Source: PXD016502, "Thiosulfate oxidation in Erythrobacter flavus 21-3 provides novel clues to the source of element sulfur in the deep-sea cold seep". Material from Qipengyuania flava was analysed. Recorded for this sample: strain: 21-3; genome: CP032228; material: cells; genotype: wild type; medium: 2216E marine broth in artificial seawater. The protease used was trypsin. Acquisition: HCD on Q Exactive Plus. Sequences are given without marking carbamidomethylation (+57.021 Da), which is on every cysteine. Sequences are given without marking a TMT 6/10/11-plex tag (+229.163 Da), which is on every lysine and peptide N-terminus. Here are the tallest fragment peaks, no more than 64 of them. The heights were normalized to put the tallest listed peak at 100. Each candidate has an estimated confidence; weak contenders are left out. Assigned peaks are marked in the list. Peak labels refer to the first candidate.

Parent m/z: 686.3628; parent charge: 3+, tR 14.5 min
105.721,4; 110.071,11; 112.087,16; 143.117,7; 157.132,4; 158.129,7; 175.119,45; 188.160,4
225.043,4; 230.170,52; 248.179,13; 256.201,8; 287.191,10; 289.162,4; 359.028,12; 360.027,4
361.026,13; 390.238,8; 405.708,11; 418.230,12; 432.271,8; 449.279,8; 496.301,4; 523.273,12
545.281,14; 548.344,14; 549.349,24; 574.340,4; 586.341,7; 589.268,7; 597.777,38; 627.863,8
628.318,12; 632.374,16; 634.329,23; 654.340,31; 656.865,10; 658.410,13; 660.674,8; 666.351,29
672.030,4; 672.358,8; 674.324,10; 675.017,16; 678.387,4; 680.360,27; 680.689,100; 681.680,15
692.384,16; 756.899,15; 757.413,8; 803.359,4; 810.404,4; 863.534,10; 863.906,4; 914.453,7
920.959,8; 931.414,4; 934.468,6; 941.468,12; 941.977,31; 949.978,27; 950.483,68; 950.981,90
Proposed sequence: none found
Observed mass: 2056.067 Da